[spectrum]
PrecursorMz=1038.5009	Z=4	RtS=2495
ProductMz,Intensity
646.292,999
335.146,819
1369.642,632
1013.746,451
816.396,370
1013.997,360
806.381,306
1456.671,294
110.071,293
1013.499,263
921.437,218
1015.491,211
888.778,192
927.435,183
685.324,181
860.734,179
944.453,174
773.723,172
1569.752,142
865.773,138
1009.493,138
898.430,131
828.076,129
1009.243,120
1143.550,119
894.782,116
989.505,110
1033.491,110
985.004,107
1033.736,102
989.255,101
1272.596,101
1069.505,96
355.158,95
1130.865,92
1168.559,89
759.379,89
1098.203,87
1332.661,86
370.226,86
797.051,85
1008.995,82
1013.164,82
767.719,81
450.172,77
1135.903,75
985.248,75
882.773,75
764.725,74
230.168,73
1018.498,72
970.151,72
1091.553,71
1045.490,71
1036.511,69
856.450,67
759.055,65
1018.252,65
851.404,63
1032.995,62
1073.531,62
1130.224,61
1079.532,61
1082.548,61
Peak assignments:
110.071 → immonium H
230.168 → intact tag
335.146 → y2
355.158 → internal-PEQ
370.226 → b2-H3PO4
450.172 → y3
646.292 → y5
685.324 → y12++
759.379 → y6
806.381 → b18+++
816.396 → y7
860.734 → b19+++
898.430 → b20+++
927.435 → b21+++
944.453 → y8
1013.499 → p-H3PO4++++
1013.746 → p-H3PO4++++ isotope
1013.997 → p-H3PO4++++ 2nd isotope
1015.491 → y9
1032.995 → b14++
1033.491 → p-H2O++++
1033.736 → p-NH3++++
1045.490 → b24+++
1091.553 → b17-H3PO4++
1130.865 → b27+++
1143.550 → y10
1168.559 → b28+++
1272.596 → y11
1369.642 → y12
1456.671 → y13
1569.752 → y14
Leading candidate: (tmt)-AS(ph)NES(ph)TITTTNK(tmt)VVGSAHYLSPEQAQGIPVDC(cam)R as its M+2 isotope
Posterior probability: 0.25
Lower-ranked matches: (tmt)-AS(ph)NEST(ph)ITTTNK(tmt)VVGSAHYLSPEQAQGIPVDC(cam)R as its M+2 isotope, 0.15; (tmt)-ASNES(ph)T(ph)ITTTNK(tmt)VVGSAHYLSPEQAQGIPVDC(cam)R as its M+2 isotope, 0.10; (tmt)-ASNES(ph)TITT(ph)TNK(tmt)VVGSAHYLSPEQAQGIPVDC(cam)R as its M+2 isotope, 0.05
The site of the modification is ambiguous.
Observed mass: 4149.974 Da (M+2 peak)

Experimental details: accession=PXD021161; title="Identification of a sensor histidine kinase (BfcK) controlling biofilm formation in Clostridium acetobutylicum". Source organism: Clostridium acetobutylicum. Recorded for this sample: medium: P2 fermentation medium. Digest: trypsin. Instrument: Q Exactive (fragmentation by HCD).